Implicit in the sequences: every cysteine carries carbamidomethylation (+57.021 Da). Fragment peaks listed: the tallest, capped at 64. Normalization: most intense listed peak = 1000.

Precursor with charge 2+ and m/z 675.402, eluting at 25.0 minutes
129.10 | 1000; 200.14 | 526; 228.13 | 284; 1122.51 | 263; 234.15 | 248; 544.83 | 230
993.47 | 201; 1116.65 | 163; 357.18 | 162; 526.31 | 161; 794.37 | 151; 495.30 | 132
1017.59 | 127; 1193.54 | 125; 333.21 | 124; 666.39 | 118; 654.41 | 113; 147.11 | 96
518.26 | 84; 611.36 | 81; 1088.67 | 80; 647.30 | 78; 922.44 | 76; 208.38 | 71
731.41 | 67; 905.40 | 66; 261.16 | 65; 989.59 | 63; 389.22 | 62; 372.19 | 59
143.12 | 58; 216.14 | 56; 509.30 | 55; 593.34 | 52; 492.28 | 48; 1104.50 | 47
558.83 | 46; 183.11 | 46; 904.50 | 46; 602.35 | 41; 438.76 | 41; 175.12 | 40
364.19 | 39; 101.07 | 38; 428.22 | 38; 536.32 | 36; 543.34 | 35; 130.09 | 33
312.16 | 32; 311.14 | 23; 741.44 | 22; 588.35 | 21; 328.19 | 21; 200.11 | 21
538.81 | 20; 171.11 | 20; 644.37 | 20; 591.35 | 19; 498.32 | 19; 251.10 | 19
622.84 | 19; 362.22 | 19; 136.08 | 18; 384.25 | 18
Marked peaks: immonium Q (101.07) | y1-18 (129.10) | y1-17 (130.09) | immonium Y (136.08) | y1 (147.11) | y2-18 (216.14) | y2 (234.15) | y3 (333.21) | b7-18^2 (362.22) | internal SYL (364.19) | internal KSYL (492.28) | a5 (498.32) | b9^2 (509.30) | b5 (526.31) | b10^2 (558.83) | y5-18 (591.35) | b11-18^2 (593.34) | b11^2 (602.35) | b6 (654.41) | prec-18^2 (666.39) | b7 (741.44) | b8 (904.50) | a9 (989.59) | b9 (1017.59) | b10 (1116.65)
Candidate sequences:
  RAQAVKSYLVSK, 0.99
Chemical formula: C60H104N18O17 | Calculated mass: 1348.7827 Da | Matched intensity: 45% | Bonds covered: 7 of 11 | Observed mass: 1348.789 Da

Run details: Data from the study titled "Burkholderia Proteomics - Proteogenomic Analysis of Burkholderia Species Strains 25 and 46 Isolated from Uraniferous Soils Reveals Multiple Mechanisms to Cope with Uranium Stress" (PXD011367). Sample species: Burkholderia sp. H5.7(2011). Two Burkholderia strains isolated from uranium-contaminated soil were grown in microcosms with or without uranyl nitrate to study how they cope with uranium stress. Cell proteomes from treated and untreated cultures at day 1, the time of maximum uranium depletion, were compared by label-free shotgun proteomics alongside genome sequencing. Sample details: strain: SRS-46; genome: SAMN08567954; material: cells; treatment: uranyl nitrate; dose: 1000 µM uranium; time: 1 day; medium: 4 M medium with 0.04% yeast extract. Cleaved with trypsin. The measurements were made on Q Exactive.